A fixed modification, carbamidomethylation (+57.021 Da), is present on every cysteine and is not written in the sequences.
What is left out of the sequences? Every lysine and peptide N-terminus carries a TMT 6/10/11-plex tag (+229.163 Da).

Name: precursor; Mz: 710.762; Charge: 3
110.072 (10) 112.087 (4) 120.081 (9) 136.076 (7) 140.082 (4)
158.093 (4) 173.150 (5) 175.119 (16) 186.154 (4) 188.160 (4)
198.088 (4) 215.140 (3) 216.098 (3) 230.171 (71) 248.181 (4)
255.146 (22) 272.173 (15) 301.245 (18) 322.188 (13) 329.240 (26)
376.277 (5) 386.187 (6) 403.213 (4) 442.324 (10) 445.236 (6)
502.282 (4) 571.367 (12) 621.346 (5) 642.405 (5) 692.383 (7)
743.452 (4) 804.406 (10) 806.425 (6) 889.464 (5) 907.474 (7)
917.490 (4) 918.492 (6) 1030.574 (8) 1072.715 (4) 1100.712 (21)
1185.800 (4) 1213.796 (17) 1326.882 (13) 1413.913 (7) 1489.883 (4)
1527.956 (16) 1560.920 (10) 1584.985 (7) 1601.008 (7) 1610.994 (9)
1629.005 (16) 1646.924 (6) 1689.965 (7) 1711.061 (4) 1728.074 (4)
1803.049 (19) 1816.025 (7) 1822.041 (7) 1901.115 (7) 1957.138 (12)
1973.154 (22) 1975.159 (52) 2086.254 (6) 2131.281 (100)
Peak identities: 175.119 [y1]; 272.173 [y2]; 403.213 [y3]; 502.282 [y4]; 804.406 [y7]; 917.490 [y8]; 1030.574 [y9]; 329.240 [b1]; 442.324 [b2]; 571.367 [b3]; 642.405 [b4]; 743.452 [b5]; 1100.712 [b6]; 1213.796 [b7]; 1326.882 [b8]; 1413.913 [b9]; 1527.956 [b10]; 1629.005 [b11]; 1728.074 [b12]; 158.093 [y1-NH3]; 255.146 [y2-NH3]; 386.187 [y3-NH3]; 1610.994 [b11-H2O]; 1711.061 [b12-NH3]; 301.245 [a1]; 1072.715 [a6]; 1185.800 [a7]; 1601.008 [a11]; 112.087 [imm(R-NH3)]; 230.171 [tag ion]
Call: VLEATKLLSNTVMPR, near certain, 99%
Modifications: only the fixed ones
Chemical formula: C89[13C]8H170N22[15N]2O26S
Monoisotopic mass: 2129.2648 Da
Matched intensity: 49%
Bond coverage: 14 of 14
From protein: Catenin alpha-1 (CTNNA1, P35221)
Position in protein: 572-586
Measured neutral mass: 2129.264 Da
Order not shown by the fragments: none

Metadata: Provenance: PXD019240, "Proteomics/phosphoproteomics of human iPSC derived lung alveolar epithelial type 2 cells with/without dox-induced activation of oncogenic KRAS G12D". Organism: Homo sapiens. Sample conditions: strain: iPSC line with NKX2-1 GFP and SFTPC tdTomato reporters; material: iPSC-derived alveolar epithelial type 2 cells; genotype: doxycycline-inducible KRAS G12D in AAVS1; extract: whole proteome; tmt mix: doxycycline vs vehicle. Digestion was done with trypsin. Which instrument? Q Exactive HF-X. The peak lists were processed by MaxQuant, which moves fragments of known charge to their 1+ m/z.